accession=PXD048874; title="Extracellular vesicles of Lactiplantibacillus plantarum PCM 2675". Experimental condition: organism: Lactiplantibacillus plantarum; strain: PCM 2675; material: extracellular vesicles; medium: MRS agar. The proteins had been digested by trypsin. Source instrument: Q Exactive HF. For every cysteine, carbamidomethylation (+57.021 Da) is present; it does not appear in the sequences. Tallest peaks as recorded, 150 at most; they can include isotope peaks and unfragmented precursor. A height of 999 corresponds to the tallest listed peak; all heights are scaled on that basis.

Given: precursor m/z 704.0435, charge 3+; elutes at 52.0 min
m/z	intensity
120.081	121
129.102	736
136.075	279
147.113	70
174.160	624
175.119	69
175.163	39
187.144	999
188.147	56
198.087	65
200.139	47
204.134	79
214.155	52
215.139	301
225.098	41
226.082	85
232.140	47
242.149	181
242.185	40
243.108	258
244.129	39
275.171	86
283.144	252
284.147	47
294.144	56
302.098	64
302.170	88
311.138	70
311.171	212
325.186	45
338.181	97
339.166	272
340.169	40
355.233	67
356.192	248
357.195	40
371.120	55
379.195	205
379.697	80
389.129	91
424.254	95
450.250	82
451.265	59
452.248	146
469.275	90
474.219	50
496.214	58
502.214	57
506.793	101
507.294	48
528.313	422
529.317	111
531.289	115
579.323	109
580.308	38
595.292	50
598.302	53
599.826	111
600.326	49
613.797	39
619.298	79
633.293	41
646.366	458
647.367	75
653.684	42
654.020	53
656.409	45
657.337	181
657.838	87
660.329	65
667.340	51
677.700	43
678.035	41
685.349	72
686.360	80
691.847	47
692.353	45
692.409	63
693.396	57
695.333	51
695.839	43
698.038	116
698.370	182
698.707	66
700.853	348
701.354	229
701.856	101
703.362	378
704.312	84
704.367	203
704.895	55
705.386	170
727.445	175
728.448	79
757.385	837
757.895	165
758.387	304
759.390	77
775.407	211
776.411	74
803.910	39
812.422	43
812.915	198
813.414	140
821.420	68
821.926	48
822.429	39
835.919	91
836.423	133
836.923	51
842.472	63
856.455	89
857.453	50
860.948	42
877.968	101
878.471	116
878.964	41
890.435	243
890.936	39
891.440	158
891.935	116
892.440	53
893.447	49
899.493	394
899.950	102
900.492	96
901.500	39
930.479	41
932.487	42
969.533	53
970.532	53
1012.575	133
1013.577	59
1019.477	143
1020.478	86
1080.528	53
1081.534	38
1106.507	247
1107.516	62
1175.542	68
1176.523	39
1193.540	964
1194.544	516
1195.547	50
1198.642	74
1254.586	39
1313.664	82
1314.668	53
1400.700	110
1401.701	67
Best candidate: QNILQISN[+0.9840]GEIGDAKPGVAGK
Match confidence: near certain, 99%
Explained intensity: 39%
Bonds covered: 15 of 20
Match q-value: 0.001
Precursor neutral mass: 2109.109 Da
Residues whose order the peaks leave open: Q1-N2, Q5-I6, G9-E10, P16-V18
Marked peaks:
129.10: y1-H2O
528.31: y6
899.49: y10
700.85: y15++
339.17: b3-NH3
243.11: b2
356.19: b3
701.35: y15++ isotope
812.92: y17-NH3++
698.37: precursor-NH3+++
657.34: y14++
727.45: y8
452.25: b4-NH3
813.41: y17-NH3++ isotope
1012.58: y11
878.47: y18++ isotope
698.04: precursor-H2O+++
529.32: y6 isotope
599.83: y13++
1400.70: y15
579.32: b5-H2O
506.79: y11++
701.86: y15++ 2nd isotope
877.97: y18++
338.18: b3-H2O
900.49: y10 isotope
389.13: SN[+0.9840]GE internal
469.28: b4
657.84: y14++ isotope
275.17: y3
226.08: b2-NH3
1313.66: y14
450.25: y10++
728.45: y8 isotope
204.13: y2
1198.64: y13
147.11: y1
821.42: y17++
355.23: ILQ internal
1401.70: y15 isotope
698.71: precursor-NH3+++ isotope
302.10: N[+0.9840]GE internal
692.41: b6-H2O
842.47: y9
451.27: b4-H2O
1013.58: y11 isotope
693.40: b6-NH3
1080.53: b10-H2O
1314.67: y14 isotope
600.33: y13++ isotope
507.29: y11++ isotope
821.93: y17++ isotope
691.85: y15-H2O++
692.35: y15-H2O++ isotope
656.41: y7
325.19: PGVA internal
812.42: y17-H2O++
225.10: b2-H2O
340.17: b3-NH3 isotope
357.20: b3 isotope
822.43: y17++ 2nd isotope
901.50: y10 2nd isotope
1081.53: b10-H2O isotope
580.31: b5-NH3